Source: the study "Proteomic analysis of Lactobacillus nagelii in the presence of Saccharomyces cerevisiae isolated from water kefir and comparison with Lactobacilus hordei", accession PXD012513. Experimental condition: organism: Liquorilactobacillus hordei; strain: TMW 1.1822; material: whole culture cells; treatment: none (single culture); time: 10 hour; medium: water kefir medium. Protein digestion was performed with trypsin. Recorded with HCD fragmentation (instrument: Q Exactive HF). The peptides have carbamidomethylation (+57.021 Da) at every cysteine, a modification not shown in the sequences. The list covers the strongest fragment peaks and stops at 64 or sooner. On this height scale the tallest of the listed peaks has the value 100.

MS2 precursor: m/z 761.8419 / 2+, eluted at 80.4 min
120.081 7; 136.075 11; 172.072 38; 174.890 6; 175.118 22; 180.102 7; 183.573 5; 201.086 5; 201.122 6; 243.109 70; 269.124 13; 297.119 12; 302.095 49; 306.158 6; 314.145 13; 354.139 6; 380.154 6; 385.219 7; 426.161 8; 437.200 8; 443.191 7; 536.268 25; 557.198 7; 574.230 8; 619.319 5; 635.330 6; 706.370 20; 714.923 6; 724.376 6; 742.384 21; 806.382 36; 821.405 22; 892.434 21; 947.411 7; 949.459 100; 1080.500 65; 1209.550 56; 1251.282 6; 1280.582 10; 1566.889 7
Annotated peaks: y1+ at 175.118 | y2+ at 306.158 | y3+ at 437.200 | y4+ at 536.268 | y5+ at 635.330 | y6+ at 706.370 | y7+ at 821.405 | y8+ at 892.434 | y9+ at 949.459 | y10+ at 1080.500 | y11+ at 1209.550 | y12+ at 1280.582 | b2+ at 172.072 | b3+ at 243.109 | b4+ at 314.145 | b5+ at 443.191 | b6+ at 574.230 | b4-NH3+ at 297.119 | b5-NH3+ at 426.161 | b6-NH3+ at 557.198 | int. AE at 201.086
What it could be:
* GNAAEMGADAVVMMR: 0.99
Mods: none | Molecular formula: C60H103N19O21S3 | Error: -3.0 ppm | Share of listed intensity explained: 71% | Bond coverage: 13 of 14 | From protein: UPF0145 protein BSQ49_10465 (BSQ49_10465, A0A3Q8CD68) | Position in protein: 69-83